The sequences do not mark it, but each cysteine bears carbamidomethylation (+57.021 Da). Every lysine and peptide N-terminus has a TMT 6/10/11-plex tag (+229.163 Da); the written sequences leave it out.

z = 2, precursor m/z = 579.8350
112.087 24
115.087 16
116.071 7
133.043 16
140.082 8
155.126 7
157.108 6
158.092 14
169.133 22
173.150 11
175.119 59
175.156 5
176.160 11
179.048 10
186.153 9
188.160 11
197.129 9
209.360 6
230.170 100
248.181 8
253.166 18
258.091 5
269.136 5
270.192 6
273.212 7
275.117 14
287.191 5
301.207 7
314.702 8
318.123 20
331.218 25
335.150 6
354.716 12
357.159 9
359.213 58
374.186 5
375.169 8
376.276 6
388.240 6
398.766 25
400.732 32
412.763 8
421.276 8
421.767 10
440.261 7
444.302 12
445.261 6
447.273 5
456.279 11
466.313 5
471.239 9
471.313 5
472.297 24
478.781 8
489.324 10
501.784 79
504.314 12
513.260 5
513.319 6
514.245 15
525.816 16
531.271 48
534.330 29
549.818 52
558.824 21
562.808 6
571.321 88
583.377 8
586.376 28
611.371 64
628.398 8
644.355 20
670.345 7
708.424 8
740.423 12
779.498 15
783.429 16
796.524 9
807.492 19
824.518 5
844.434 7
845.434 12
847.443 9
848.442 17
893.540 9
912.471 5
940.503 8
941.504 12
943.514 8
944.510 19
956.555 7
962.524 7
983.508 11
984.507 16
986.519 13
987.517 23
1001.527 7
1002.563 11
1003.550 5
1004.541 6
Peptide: EIRPVCR (85%)
Mods: only the fixed ones; Formula: C46[13C]4H88N15[15N]O13S; Share of listed intensity explained: 46%; Protein match: Spliceosome RNA helicase DDX39B (DDX39B, Q13838); Protein positions: 234-240; Organism: Homo sapiens; Neutral mass: 1157.655 Da; Order not shown by the fragments: P4-V5
Annotation:
y_1	175.119
y_2	335.150
y_4	531.271
y_6^2	400.732
b_1	359.213
b_2	472.297
b_3	628.398
b_5	824.518
b_5^2	412.763
y_1-H2O	157.108
y_1-NH3	158.092
y_2-NH3	318.123
y_4-H2O	513.260
y_4-NH3	514.245
y_5-NH3	670.345
y_6-NH3	783.429
b_3-NH3	611.371
b_4-NH3	708.424
b_4-NH3^2	354.716
b_5-NH3	807.492
a_1	331.218
a_2	444.302
a_5	796.524
prec-NH3^2	571.321
internal PVC	357.159
internal IRPV	466.313
immonium R-NH3	112.087
immonium C(cam)	133.043
whole tag	230.170

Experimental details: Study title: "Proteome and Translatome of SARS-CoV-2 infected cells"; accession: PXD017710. The sample is from Homo sapiens. Sample details: run type: fraction series; material: cells; fraction: 4. For digestion, trypsin was used. Data were collected with HCD fragmentation on Q Exactive HF.